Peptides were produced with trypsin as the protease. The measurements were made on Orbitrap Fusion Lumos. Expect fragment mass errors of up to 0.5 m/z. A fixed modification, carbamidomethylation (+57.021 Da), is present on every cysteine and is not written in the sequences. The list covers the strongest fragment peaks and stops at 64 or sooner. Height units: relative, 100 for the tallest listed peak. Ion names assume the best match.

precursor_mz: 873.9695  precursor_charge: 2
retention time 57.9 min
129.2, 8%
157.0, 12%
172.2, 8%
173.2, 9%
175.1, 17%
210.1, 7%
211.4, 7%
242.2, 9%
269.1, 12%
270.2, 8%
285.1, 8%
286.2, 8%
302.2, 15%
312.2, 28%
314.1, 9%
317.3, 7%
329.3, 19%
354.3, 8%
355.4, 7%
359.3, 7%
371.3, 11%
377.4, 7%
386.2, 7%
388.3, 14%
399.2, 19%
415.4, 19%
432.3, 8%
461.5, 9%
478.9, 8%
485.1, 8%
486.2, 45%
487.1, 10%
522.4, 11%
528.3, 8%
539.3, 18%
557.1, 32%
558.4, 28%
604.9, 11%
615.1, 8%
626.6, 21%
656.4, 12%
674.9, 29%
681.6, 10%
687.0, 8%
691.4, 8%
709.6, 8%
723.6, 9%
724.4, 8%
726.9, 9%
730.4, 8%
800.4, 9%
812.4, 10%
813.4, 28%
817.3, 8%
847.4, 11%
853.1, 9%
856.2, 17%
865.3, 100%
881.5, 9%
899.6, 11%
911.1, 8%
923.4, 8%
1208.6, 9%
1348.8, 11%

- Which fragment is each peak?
  175.1: y(1), 329.3: y(3), 539.3: y(5), 681.6: y(7), 899.6: y(9), 626.6: y(13)(2+), 1348.8: y(14), 674.9: y(14)(2+), 286.2: b(2), 399.2: b(3), 1208.6: b(12), 604.9: b(12)(2+), 157.0: y(1)-H2O, 312.2: y(3)-NH3, 522.4: y(5)-NH3, 881.5: y(9)-H2O, 269.1: b(2)-NH3, 129.2: a(1), 371.3: a(3), 865.3: precursor-H2O(2+)

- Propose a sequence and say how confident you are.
  * RELPPPASMSAAPLPGR 99%

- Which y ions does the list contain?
  y1, y3, y5, y7, y9, y13 and y14.